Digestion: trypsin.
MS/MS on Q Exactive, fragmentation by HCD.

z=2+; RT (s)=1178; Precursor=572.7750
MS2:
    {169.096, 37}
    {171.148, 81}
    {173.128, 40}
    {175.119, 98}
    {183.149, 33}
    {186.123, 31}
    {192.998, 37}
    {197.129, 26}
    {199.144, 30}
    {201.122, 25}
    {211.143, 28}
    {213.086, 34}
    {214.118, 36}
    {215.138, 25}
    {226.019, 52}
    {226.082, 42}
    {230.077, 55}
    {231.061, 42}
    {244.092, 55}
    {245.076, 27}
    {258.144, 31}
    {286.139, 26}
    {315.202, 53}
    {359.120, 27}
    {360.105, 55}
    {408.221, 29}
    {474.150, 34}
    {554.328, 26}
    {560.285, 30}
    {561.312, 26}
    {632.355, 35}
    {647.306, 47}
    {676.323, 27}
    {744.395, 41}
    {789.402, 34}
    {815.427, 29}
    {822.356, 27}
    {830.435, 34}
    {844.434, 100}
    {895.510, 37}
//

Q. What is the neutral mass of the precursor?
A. (m/z − 1.00728) × 2 = 1143.535 Da.

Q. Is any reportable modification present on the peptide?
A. No, none to report.

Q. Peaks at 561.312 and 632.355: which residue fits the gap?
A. The gap equals 71.043 and corresponds to alanine (A), which has a residue mass of 71.037.

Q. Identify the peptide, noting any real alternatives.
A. {"NDAPDAAIAMR": "high"}

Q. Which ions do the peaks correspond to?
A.
  175.12 y1 +R
  561.31 y5
  632.36 y6 +A
  844.43 y8 +PD
  230.08 b2 +ND
  822.36 b9-NH3

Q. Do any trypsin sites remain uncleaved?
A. No site was missed.

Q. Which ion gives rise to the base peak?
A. The ion y8 gives the peak at m/z 844.434; it corresponds to the last 8 residues (PDAAIAMR), charge 1+.

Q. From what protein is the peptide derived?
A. Phosphoglucan, water dikinase, chloroplastic (LOC104227331, A0A1U7WGS7, Nicotiana sylvestris), residues 521 to 531; number of other genes with the same peptide: 2.

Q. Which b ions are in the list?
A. b2.